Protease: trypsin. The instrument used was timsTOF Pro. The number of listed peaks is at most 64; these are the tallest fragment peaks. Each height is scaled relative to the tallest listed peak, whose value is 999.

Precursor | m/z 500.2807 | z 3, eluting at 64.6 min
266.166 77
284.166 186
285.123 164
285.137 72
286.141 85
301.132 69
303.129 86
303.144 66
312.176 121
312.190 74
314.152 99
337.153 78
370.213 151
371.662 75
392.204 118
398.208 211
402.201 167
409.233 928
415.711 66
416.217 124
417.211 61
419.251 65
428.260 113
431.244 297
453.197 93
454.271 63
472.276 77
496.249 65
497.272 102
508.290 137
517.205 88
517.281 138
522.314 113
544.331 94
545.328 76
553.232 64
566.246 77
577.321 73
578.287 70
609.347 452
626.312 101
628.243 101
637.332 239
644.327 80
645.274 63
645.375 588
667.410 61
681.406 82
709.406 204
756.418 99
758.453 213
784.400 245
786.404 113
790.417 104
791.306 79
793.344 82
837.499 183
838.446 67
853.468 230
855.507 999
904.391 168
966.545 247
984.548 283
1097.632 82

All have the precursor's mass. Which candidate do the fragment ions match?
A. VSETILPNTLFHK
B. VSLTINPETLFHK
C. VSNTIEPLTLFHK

C
Counting the matched b and y ions gives 4 for A, 4 for B and 11 for C.

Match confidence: firm, 99%
Fragment ions: 284.17 -> y2 | 303.13 -> int(SNT) | 312.19 -> int(PLT) | 402.20 -> b4 | 416.22 -> int(SNTI) | 419.25 -> y7-H2O 2+ | 428.26 -> y7 2+ | 431.24 -> y3 | 497.27 -> b5-H2O | 544.33 -> y4 | 626.31 -> b6-H2O | 644.33 -> b6 | 645.38 -> y5 | 709.41 -> int(PLTLFH) | 758.45 -> y6 | 837.50 -> y7-H2O | 855.51 -> y7 | 966.55 -> y8-H2O | 984.55 -> y8 | 1097.63 -> y9